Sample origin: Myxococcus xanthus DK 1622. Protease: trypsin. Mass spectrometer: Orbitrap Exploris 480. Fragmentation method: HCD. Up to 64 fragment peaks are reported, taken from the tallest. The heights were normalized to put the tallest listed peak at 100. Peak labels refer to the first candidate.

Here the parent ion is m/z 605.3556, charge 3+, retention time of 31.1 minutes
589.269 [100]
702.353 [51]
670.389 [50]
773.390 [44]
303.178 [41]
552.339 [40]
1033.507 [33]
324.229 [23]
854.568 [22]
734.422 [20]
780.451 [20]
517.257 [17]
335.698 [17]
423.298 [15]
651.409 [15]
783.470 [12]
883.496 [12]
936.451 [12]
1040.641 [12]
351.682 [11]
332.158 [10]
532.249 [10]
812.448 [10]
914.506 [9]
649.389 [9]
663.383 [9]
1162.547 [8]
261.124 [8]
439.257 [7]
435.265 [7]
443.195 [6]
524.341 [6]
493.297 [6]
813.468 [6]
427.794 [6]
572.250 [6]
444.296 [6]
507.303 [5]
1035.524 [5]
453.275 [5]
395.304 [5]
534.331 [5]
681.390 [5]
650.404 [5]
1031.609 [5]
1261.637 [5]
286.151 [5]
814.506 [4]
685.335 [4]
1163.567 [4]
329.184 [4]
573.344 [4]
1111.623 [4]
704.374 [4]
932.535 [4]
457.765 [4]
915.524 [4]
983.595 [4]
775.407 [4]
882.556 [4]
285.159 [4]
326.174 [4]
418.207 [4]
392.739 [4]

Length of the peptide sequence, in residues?
The peptide has 17 residues.

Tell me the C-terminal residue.
R (arginine).

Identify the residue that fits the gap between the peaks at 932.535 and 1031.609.
A gap of 99.074 fits valine (V), residue mass 99.068.

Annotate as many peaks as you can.
335.698	y6^2
435.265	b4
444.296	y4
457.765	b9-18^2
573.344	y5
663.383	b6
670.389	y6
681.390	y13-18^2
734.422	b7
780.451	y15-18^2
783.470	y7
813.468	b8-18
882.556	y8
914.506	b9-18
932.535	b9
983.595	y9
1031.609	b10

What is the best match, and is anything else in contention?
1) HVVVIDAPTVLPEGVLR (99%)
Further peaks fit a co-eluting peptide: VEPLLVEPYALGNDQR (3+), giving y2 303.178, b3 326.174, y3 418.207, b4 439.257, y4 532.249, b5 552.339, y5 589.269, b6 651.409, y6 702.353, y7 773.390, y8 936.451, y9 1033.507, y10 1162.547